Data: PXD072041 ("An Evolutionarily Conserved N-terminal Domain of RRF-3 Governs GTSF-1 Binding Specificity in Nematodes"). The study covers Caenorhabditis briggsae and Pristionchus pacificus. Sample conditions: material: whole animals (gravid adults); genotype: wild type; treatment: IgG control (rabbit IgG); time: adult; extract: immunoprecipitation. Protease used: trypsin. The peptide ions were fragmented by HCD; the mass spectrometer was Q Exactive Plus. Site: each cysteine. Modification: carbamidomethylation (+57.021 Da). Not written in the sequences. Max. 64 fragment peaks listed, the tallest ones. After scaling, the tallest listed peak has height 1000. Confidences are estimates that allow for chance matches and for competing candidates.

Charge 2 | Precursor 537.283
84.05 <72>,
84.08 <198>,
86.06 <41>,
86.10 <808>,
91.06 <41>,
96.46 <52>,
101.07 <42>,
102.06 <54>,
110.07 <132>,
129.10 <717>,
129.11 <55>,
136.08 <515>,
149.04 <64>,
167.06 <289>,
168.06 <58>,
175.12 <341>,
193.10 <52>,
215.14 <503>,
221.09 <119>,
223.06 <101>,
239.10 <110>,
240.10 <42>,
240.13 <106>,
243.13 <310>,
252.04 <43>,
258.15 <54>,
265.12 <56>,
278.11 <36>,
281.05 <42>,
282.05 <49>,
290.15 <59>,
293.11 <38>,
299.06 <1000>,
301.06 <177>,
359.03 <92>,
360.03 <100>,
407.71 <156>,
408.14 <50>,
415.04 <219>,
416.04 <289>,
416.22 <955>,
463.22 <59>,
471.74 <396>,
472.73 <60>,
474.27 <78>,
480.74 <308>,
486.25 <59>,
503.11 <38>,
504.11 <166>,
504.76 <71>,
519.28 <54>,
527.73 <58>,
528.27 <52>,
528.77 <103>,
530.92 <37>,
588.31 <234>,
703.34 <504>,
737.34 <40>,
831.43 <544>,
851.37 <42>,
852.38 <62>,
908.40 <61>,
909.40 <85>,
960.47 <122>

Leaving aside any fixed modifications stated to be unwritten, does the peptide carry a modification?
Modifications to report: none.

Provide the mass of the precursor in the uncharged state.
1072.551 Da, found by subtracting 1.00728 from the m/z and multiplying the difference by 2.

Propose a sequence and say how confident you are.
IEKDNALDR
Match probability: 99%
Other candidates: none found

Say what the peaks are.
m/z 84.05: immonium E-H2O
m/z 84.08: immonium K-NH3
m/z 86.10: immonium L/I
m/z 102.06: immonium E
m/z 175.12: y1
m/z 215.14: a2
m/z 240.13: int(EK-H2O)
m/z 243.13: b2
m/z 258.15: int(EK)
m/z 290.15: y2
m/z 407.71: y7-NH3²⁺
m/z 416.22: y7²⁺
m/z 471.74: y8-H2O²⁺
m/z 474.27: y4
m/z 480.74: y8²⁺
m/z 528.77: prec-NH3²⁺
m/z 588.31: y5
m/z 703.34: y6
m/z 831.43: y7
Apparently also in the isolation window: YGGGGGGYGGGGR (2+, m/z 536.23): b2 221.09, b3 278.11, y9 737.34, y11 851.37, y12 908.40